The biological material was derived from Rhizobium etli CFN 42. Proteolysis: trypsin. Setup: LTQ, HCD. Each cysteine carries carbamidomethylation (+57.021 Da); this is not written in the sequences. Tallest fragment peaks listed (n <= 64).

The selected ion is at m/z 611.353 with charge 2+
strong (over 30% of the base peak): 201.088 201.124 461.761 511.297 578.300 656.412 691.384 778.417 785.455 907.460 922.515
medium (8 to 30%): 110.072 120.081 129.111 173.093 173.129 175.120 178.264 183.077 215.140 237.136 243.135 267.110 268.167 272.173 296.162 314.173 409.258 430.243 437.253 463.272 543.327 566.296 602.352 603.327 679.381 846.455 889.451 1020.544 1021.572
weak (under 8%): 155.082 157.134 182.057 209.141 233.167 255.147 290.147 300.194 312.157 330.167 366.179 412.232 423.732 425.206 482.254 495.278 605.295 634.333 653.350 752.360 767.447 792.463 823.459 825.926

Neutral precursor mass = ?
First m/z − 1.00728, then × 2: 1220.691 Da.

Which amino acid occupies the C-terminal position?
R, that is, arginine.

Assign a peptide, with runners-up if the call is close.
  SIVHEIIGTPR - very high, 99%

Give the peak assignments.
y1	175.120
y2	272.173
y4	430.243
y5	543.327
y6	656.412
y7	785.455
y8	922.515
y8 2+	461.761
y9 2+	511.297
b2	201.124
b3	300.194
b4	437.253
b5	566.296
b6	679.381
b7	792.463
y2-NH3	255.147
y4-H2O	412.232
y7-H2O	767.447
a2	173.129
a4	409.258
precursor-H2O 2+	602.352
VH-CO internal	209.141
EI-CO internal	215.140
VH internal	237.136
EI internal	243.135
HE internal	267.110
VHE internal	366.179
immonium H	110.072

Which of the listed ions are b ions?
b2, b3, b4, b5, b6 and b7.

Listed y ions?
y1, y2, y4, y5, y6, y7, y8 and y9.

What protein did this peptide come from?
DUF4174 domain-containing protein (NXC12_CH03004, A0AAN1BGT3), residues 4 to 14.

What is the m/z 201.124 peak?
Identity of m/z 201.124: b2 - the first 2 residues (SI), charge 1+.